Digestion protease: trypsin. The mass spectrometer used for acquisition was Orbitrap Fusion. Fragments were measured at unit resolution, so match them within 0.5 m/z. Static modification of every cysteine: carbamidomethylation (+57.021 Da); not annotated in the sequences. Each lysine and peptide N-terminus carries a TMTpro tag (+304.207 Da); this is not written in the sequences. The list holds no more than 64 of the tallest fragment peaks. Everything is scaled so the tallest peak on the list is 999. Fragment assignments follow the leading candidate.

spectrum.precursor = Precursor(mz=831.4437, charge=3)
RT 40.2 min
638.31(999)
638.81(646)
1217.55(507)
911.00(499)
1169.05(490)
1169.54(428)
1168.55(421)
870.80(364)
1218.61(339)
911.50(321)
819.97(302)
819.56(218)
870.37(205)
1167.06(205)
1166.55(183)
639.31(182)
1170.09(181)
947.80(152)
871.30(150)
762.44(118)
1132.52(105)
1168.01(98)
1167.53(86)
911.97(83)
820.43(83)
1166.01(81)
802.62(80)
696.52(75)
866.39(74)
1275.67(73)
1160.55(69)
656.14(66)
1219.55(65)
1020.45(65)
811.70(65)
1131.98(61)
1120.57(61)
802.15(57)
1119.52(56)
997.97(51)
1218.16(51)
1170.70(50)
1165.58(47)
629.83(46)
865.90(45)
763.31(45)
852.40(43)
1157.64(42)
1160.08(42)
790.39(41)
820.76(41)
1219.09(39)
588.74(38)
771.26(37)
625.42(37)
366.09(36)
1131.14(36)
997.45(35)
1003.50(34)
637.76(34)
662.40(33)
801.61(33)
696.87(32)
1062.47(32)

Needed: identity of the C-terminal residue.
The residue is lysine (K).

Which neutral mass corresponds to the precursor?
2491.309 Da, the result of (m/z minus 1.00728) times 3.

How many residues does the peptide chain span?
Residue count: 16.

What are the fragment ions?
625.42 (y3), 638.31 (y8^2), 662.40 (b3), 762.44 (y4), 763.31 (y4 iso1), 790.39 (b4), 801.61 (b11^2), 865.90 (b12^2), 997.45 (y14^2), 1020.45 (y6), 1217.55 (b8), 1275.67 (y8)

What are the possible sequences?
GHYQNVVDVREEHSSK
Estimated probability: 0.99
Also possible: none close